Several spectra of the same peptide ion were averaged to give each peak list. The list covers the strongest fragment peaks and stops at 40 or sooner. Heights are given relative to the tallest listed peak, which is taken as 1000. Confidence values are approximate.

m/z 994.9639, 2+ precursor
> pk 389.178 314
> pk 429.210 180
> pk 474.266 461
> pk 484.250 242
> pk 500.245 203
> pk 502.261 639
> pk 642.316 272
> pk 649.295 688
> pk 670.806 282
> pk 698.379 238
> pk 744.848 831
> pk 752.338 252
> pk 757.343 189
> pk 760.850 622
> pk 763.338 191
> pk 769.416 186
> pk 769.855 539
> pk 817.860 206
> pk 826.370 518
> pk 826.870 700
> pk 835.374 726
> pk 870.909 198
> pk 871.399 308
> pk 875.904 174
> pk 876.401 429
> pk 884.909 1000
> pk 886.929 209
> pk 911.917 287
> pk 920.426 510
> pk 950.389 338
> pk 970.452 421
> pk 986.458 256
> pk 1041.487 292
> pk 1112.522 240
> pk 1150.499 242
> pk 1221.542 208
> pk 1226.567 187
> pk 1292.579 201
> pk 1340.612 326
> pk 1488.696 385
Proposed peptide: EYHLVDGGVAANNPTMVAM
Confidence: very strong
Modified residues: none
Chemical formula: C85H133N23O28S2
Calculated monoisotopic mass: 1987.9132 Da
Intensity explained: 61%
Cleavages seen: 11 of 18
Order taken from the database: E1-V5, G7-V9, P14-T15
Peak assignments: 429.210 int(PTMV), 500.245 int(PTMVA), 642.316 b5+, 649.295 y6+, 670.806 b13++, 757.343 b6+, 760.850 b15-H2O++, 763.338 y7+, 769.855 b15++, 826.370 b16-H2O++, 826.870 b16-H2O++ M+1, 835.374 b16++, 875.904 b17-H2O++, 876.401 b17-NH3++, 884.909 b17++, 911.917 b18-NH3++, 920.426 b18++, 970.452 b9+, 1041.487 b10+, 1112.522 b11+, 1226.567 b12+, 1340.612 b13+

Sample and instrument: Sampled organism(s): Zea mays. Fragmentation type: CID.